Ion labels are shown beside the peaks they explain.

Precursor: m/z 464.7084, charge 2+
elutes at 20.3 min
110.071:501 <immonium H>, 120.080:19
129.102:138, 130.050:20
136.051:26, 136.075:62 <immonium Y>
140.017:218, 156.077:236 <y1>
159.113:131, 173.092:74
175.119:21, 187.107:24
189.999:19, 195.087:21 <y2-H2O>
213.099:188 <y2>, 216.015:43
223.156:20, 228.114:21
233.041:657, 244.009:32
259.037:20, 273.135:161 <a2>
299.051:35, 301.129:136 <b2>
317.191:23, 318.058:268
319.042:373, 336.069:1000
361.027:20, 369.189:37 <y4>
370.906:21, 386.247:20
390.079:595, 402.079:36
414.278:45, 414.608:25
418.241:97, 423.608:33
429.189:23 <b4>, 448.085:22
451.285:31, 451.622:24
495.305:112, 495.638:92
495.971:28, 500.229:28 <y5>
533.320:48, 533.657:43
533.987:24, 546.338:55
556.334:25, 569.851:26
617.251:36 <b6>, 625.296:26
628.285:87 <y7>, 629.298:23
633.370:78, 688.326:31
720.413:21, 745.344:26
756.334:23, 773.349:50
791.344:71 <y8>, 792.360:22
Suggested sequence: HYGAMGVGH
ID confidence: 99%
Modified residues: none | Taxon: Homo sapiens | Precursor neutral mass: 927.402 Da | Stretches of unproven order: G3-A4

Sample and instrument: Organisms in this study: Escherichia coli and Homo sapiens. Experimental condition: strain: A549; material: cells. These are peptides measured without any protease digest. Recorded with HCD fragmentation (instrument: Orbitrap Exploris 480).